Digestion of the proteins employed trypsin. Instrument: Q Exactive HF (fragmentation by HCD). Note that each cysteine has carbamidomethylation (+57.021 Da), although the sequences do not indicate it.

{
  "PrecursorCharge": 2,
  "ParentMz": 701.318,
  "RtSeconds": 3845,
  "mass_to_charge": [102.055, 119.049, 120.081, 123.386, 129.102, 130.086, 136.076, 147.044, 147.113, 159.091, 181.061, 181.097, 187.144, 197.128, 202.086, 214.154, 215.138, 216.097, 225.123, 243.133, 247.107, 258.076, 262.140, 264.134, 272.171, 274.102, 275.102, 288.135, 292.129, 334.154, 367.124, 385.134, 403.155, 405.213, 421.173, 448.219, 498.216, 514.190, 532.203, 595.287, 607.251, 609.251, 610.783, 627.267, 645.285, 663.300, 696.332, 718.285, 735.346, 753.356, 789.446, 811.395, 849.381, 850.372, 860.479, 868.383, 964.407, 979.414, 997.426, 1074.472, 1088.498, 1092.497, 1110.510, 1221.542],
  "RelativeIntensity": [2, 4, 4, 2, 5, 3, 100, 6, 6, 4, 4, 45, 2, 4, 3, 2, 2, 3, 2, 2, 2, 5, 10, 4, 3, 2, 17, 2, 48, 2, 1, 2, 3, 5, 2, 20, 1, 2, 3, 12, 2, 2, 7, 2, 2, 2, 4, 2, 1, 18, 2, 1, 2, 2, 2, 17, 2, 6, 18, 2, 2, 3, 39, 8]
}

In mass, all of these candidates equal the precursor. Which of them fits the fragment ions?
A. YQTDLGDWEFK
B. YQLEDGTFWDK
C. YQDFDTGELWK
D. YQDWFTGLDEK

B, that is, YQLEDGTFWDK. Matched b and y ion counts: 4 for A, 11 for B, 3 for C and 4 for D.

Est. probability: 99%
Annotated peaks: immonium Y at 136.076, b2 at 292.129, y9 at 1110.510, y3 at 448.219, y8 at 997.426, y6 at 753.356, y7 at 868.383, b2-NH3 at 275.102, y4 at 595.287, y2 at 262.140, y10-NH3 at 1221.542, y10-H2O(2+) at 610.783, y1 at 147.113, y8-H2O at 979.414, b3 at 405.213, y1-H2O at 129.102, immonium F at 120.081, immonium W at 159.091, a2 at 264.134, y5 at 696.332, y1-NH3 at 130.086, y9-H2O at 1092.497, y7-H2O at 850.372, int. LE at 243.133, int. LE-CO at 215.138, int. LE-H2O at 225.123, immonium E at 102.055, int. FW at 334.154, int. DGTF at 421.173, int. DGT at 274.102, y6-H2O at 735.346